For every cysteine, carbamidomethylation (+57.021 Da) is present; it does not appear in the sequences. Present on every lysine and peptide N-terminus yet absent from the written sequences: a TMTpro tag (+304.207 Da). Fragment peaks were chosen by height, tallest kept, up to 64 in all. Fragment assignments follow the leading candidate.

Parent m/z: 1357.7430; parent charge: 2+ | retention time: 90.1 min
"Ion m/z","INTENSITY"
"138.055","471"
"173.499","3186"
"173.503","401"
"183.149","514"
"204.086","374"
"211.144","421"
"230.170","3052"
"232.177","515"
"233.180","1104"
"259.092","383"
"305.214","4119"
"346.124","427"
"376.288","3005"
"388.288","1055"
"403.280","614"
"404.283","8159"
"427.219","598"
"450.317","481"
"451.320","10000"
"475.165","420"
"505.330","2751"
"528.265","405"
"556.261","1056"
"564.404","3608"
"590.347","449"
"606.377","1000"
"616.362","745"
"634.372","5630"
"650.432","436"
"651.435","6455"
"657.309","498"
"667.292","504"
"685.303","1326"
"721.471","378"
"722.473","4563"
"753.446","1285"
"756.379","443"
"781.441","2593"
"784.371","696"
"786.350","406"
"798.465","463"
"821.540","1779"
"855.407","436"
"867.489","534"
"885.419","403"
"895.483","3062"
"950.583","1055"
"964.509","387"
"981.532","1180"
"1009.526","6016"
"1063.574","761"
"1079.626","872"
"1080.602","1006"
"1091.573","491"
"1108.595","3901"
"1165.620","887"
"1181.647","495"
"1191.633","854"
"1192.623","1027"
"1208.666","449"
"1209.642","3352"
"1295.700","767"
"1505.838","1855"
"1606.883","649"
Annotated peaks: y1 +K = 451.320, y2 +I = 564.404, y3 +S = 651.435, y4 +A = 722.473, y5 +V = 821.540, y6 +E = 950.583, y7 +E = 1079.626, y8 +E = 1208.666, y9 +S = 1295.700, y11 +PL = 1505.838, y12 +T = 1606.883, b1 +V = 404.283, b2 +T = 505.330, b3 +E = 634.372, b4 +F = 781.441, b5 +N = 895.483, b6 +N = 1009.526, b7 +V = 1108.595, b8 +T = 1209.642, b3-H2O = 616.362, b7-NH3 = 1091.573, b8-H2O = 1191.633, b8-NH3 = 1192.623, a1 = 376.288, a3 = 606.377, a4 = 753.446, a5 = 867.489, a6 = 981.532, a7 = 1080.602, a8 = 1181.647, int(PL-CO) = 183.149, int(PL) = 211.144, int(EE) = 259.092, int(SEE) = 346.124, int(PLSE) = 427.219, int(SEEE) = 475.165, int(PLSEE) = 556.261, int(PLSEEE) = 685.303, cleaved tag = 305.214
Best match: VTEFNNVTPLSEEEVASIK (confidence 0.99)
Modified residues: only the fixed ones
Chemical formula: C108[13C]14H198N24[15N]4O40
Monoisotopic mass: 2713.4671 Da
Precursor error: +1.6 ppm
Matched intensity: 82%
Cleavages seen: 17 of 18
Organism: Rattus norvegicus
Measured neutral mass: 2713.471 Da

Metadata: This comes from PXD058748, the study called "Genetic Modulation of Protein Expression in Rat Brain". Sample species: Rattus norvegicus. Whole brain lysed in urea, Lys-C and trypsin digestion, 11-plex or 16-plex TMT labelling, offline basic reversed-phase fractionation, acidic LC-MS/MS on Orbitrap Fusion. The sample: material: whole brain. Proteins were digested with trypsin. The fragmentation method was HCD, and the measurements were made on Orbitrap Fusion.